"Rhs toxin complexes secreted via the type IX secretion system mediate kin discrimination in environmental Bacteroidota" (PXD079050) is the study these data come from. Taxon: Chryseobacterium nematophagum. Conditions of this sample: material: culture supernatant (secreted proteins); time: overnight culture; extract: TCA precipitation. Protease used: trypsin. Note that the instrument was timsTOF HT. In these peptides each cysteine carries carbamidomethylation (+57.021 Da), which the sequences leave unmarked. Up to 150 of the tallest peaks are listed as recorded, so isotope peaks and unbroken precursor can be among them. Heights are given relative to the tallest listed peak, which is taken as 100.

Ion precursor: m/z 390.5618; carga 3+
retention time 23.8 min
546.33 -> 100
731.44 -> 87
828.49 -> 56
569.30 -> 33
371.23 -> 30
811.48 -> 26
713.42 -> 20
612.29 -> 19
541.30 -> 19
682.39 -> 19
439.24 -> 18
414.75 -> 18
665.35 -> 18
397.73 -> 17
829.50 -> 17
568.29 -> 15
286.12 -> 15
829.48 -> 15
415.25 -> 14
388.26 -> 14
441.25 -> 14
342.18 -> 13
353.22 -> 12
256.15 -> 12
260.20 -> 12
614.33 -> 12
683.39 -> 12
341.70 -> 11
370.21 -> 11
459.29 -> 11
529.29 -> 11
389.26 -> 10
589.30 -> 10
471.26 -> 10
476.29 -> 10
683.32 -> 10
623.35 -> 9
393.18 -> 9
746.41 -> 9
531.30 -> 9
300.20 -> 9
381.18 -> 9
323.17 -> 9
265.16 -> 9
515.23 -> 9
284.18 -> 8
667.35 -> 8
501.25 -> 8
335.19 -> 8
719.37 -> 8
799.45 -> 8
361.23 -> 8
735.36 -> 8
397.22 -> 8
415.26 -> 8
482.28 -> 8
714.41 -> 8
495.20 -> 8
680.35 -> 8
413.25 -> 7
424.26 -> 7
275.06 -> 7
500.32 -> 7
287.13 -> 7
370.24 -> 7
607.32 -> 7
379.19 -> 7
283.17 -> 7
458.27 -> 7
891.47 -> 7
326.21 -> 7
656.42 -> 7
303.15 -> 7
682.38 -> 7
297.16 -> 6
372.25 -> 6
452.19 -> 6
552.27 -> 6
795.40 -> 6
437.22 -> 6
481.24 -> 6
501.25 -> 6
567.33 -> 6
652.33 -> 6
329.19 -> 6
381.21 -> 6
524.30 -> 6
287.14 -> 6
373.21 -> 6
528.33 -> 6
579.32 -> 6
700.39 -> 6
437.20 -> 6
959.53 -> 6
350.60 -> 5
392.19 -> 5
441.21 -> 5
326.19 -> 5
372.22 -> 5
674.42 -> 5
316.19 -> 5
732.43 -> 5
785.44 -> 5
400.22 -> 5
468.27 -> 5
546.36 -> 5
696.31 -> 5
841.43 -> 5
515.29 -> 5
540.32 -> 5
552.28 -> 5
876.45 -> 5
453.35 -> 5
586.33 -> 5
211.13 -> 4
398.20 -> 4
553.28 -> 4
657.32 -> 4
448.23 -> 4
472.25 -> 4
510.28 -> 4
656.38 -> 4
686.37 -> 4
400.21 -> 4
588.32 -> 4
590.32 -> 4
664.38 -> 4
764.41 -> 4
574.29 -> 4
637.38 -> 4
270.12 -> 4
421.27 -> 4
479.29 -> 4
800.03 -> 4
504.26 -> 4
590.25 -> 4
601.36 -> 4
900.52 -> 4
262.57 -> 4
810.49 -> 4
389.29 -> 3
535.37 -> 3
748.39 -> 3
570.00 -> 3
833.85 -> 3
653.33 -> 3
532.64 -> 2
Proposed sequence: PIMPGKSAQIK (0.99)
Mods: none; Formula: C52H92N14O14S; Theoretical neutral mass: 1168.6638 Da; Precursor mass error: -0.2 ppm; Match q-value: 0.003; Neutral mass: 1168.664 Da; Specificity: one end was not made by the enzyme
Annotated peaks:
260.20: y2
388.26: y3
459.29: y4
546.33: y5
674.42: y6
731.44: y7
828.49: y8
414.75: y8(2+)
959.53: y9
342.18: b3
439.24: b4
370.24: y3-H2O
371.23: y3-NH3
529.29: y5-NH3
656.42: y6-H2O
713.42: y7-H2O
714.41: y7-NH3
810.49: y8-H2O
811.48: y8-NH3
471.26: y9-H2O(2+)
607.32: b6-NH3
764.41: b8-H2O
286.12: internal-MPG
287.14: internal-SAQ
370.21: internal-PGKS
400.22: internal-SAQI
569.30: internal-PGKSAQ
829.50: y8 isotope